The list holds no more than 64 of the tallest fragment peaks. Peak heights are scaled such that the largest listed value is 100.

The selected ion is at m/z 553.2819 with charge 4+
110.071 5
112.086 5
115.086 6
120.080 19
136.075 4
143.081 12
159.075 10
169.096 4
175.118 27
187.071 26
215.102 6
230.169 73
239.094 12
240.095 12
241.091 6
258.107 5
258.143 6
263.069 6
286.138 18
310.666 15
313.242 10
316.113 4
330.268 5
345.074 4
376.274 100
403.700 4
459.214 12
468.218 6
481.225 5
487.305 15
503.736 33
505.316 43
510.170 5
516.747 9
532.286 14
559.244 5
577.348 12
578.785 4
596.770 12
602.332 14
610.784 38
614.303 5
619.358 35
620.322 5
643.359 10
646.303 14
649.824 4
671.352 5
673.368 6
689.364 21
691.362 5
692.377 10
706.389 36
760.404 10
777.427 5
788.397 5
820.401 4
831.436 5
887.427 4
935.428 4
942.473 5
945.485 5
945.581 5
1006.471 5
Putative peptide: M[Oxidation]DK[TMT6plex]AEDAVDAAAASNEK[TMT6plex]
Certainty: firm, 99%
Could also be: none in contention
Chemical formula: C85[13C]8H154N22[15N]2O35S | Share of listed intensity explained: 71% | Bond coverage: 13 of 16 | Protein: Fungal lipase-type domain-containing protein (CHLRE_09g390615v5, A0A2K3DE56) | Protein positions: 402-418 | Measured neutral mass: 2209.098 Da
Peaks accounted for:
mz,ion
115.09,internal AA-CO
143.08,internal AA
159.08,internal AS
187.07,internal DA
215.10,internal VD
230.17,whole tag
258.11,internal DAA
263.07,b(2)
286.14,internal DAV
310.67,b(3)²⁺
316.11,internal AED
376.27,y(1)
459.21,b(6)-H2O²⁺
468.22,b(6)²⁺
487.31,y(2)-H2O
503.74,b(7)²⁺
505.32,y(2)
602.33,y(3)-NH3
610.78,b(9)²⁺
619.36,y(3)
620.32,b(3)
646.30,b(10)²⁺
673.37,internal DK[TMT6plex]AE
689.36,y(4)-NH3
691.36,b(4)
706.39,y(4)
760.40,y(5)-NH3
777.43,y(5)
820.40,b(5)
831.44,y(6)-NH3
935.43,b(6)
942.47,b(7)-CH4SO
1006.47,b(7)

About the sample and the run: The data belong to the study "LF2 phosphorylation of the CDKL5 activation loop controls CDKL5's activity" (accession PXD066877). Source organism: Chlamydomonas reinhardtii. Sample details: method: TMT 6-plex, Q Exactive Plus. For digestion, trypsin was used. Fragmentation type: HCD.